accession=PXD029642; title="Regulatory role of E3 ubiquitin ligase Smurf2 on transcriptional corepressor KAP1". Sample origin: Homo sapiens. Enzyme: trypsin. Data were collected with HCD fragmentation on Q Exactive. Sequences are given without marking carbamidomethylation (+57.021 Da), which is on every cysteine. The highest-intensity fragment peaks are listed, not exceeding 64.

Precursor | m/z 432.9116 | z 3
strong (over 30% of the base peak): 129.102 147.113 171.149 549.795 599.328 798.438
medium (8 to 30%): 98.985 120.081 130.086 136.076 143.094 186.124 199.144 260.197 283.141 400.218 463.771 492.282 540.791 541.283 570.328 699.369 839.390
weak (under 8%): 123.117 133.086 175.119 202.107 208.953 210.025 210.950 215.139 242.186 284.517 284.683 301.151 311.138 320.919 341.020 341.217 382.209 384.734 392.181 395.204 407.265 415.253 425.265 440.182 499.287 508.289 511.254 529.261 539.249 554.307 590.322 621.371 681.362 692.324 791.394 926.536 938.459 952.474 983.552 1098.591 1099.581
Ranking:
- VVN[Deamidated]GKVEYFLK: 99%
Elemental formula: C62H97N13O17
Calculated monoisotopic mass: 1295.7125 Da
Matched intensity: 77%
Bond coverage: 10 of 10
From protein: Chromobox protein homolog 3 (CBX3, Q13185)
Taxon: Homo sapiens
Stretches of unproven order: none
Annotation: 549.795 (y9^2) | 171.149 (a2) | 129.102 (y1-H2O) | 599.328 (y10^2) | 798.438 (y6) | 147.113 (y1) | 492.282 (y8^2) | 699.369 (y5) | 130.086 (y1-NH3) | 120.081 (imm. F) | 199.144 (b2) | 260.197 (y2) | 136.076 (imm. Y) | 540.791 (y9-H2O^2) | 541.283 (y9-NH3^2) | 570.328 (y4) | 400.218 (int VN[Deamidated]GK) | 186.124 (int GK) | 463.771 (y7^2) | 1098.591 (y9) | 590.322 (y10-H2O^2) | 407.265 (y3) | 301.151 (int N[Deamidated]GK) | 983.552 (y8) | 926.536 (y7) | 392.181 (int VEY) | 539.249 (int VEYF) | 311.138 (int YF) | 440.182 (int EYF) | 242.186 (y2-H2O) | 681.362 (y5-H2O) | 499.287 (b5)